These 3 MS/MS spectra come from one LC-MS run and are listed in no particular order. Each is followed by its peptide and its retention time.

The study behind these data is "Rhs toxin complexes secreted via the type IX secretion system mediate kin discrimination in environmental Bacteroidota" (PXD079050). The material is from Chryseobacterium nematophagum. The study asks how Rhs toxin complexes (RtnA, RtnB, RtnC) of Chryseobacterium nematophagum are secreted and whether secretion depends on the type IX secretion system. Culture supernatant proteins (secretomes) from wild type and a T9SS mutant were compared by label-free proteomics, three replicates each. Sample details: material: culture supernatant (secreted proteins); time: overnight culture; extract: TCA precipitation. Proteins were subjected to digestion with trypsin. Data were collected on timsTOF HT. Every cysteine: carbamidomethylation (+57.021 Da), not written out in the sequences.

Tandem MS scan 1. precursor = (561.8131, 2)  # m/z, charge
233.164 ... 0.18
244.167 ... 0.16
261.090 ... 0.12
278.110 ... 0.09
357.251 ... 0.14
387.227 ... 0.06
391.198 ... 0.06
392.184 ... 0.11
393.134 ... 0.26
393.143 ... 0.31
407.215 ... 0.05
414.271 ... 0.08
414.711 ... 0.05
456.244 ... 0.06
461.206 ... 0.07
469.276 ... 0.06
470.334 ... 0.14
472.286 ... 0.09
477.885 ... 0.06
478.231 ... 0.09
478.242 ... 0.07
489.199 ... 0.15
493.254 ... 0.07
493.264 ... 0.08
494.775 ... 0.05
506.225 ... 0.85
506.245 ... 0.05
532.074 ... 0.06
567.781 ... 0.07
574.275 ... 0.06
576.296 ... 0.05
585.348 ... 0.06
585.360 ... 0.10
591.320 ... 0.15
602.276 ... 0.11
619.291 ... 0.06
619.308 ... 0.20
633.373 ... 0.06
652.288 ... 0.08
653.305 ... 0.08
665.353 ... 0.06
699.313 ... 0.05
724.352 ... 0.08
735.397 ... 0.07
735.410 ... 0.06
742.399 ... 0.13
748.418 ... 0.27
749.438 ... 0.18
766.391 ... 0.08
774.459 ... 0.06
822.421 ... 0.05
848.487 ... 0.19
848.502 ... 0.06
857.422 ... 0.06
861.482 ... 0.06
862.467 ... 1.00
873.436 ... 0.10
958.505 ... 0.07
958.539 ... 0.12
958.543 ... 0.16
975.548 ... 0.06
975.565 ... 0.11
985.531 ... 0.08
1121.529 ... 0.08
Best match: FINYDIIPK
Assignment confidence: very high
Interpreted peaks:
244.167  y2
357.251  y3
470.334  y4
585.360  y5
748.418  y6
862.467  y7
975.548  y8
653.305  b5
766.391  b6
958.539  y8-NH3
958.505  b8-H2O
233.164  a2
391.198  int INY
392.184  int YDI
393.143  int NYD
506.225  int INYD
tR = 43.1 min

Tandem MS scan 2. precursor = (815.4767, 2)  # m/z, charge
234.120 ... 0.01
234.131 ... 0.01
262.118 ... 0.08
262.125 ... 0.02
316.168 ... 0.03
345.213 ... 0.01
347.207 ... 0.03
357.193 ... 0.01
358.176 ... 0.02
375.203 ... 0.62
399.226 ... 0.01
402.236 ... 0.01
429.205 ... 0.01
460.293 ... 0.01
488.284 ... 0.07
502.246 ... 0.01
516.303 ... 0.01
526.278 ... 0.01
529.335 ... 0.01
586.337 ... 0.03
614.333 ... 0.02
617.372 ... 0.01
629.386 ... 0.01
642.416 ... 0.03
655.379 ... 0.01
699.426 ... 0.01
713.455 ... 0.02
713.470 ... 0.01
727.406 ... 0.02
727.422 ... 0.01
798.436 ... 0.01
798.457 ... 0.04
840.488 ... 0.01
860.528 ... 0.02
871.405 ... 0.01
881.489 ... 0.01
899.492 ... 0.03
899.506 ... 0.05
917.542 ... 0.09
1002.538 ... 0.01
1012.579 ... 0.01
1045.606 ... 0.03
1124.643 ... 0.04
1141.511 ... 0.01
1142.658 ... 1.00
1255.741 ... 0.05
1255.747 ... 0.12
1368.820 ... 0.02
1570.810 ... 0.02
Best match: NFLIPQGFALLATPK
Assignment confidence: very high
Interpreted peaks:
345.213  y3
529.335  y5
642.416  y6
713.455  y7
860.528  y8
917.542  y9
1045.606  y10
1142.658  y11
1255.741  y12
1368.820  y13
262.118  b2
375.203  b3
488.284  b4
399.226  y4-NH3
1124.643  y11-H2O
357.193  b3-H2O
358.176  b3-NH3
347.207  a3
460.293  a4
614.333  int PQGFAL
tR = 62.4 min

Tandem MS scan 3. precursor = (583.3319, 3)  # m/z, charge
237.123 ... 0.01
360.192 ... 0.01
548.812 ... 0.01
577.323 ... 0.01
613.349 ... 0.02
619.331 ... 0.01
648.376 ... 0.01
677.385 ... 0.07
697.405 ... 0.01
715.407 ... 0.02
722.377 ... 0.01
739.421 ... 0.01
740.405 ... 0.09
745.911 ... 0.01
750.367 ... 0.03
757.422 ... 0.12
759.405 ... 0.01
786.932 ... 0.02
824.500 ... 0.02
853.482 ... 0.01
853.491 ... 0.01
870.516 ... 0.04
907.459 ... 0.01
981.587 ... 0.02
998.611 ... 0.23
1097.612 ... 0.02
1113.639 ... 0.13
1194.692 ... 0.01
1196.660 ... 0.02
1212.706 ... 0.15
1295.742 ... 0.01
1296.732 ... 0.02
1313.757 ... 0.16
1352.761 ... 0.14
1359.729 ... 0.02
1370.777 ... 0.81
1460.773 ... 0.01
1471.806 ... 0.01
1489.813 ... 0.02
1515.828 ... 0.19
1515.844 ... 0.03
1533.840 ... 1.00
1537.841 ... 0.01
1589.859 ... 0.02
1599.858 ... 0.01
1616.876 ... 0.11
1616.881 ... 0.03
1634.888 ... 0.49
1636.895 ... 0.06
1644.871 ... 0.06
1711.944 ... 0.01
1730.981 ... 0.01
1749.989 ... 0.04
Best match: LTYGTVDKLPIRTDR
Assignment confidence: very high
Interpreted peaks:
870.516  y7
998.611  y8
1113.639  y9
1212.706  y10
1313.757  y11
1370.777  y12
1533.840  y13
1634.888  y14
750.367  b7
739.421  y6-H2O
740.405  y6-NH3
853.491  y7-NH3
981.587  y8-NH3
548.812  y9-NH3++
1194.692  y10-H2O
1295.742  y11-H2O
1296.732  y11-NH3
648.376  y11-H2O++
1352.761  y12-H2O
677.385  y12-NH3++
1515.828  y13-H2O
1616.876  y14-H2O
360.192  b3-H2O
722.377  a7
577.323  p-H2O+++
tR = 32.2 min